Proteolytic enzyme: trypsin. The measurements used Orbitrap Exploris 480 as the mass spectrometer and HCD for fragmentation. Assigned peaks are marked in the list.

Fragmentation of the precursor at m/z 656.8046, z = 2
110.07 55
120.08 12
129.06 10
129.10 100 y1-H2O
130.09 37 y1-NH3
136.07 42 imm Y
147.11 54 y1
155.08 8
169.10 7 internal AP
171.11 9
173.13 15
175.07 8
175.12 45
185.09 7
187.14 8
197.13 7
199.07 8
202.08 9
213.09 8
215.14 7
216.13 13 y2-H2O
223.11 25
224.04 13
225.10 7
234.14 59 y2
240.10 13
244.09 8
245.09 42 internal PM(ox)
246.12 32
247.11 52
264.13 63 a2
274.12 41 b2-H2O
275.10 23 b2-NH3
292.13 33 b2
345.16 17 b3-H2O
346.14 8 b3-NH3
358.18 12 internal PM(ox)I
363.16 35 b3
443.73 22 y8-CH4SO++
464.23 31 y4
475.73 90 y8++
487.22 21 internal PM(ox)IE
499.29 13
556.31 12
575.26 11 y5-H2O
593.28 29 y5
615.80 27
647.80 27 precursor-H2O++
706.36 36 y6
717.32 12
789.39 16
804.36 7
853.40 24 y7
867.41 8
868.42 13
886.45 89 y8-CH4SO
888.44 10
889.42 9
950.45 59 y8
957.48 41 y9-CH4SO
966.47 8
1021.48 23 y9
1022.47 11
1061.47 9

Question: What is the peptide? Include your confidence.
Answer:
  QYAPM(ox)IETESK 0.99

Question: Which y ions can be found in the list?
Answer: y1, y2, y4, y5, y6, y7, y8 and y9.

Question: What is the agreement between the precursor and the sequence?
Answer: By calculation the m/z is 656.8081, which means an error of -5.3 ppm.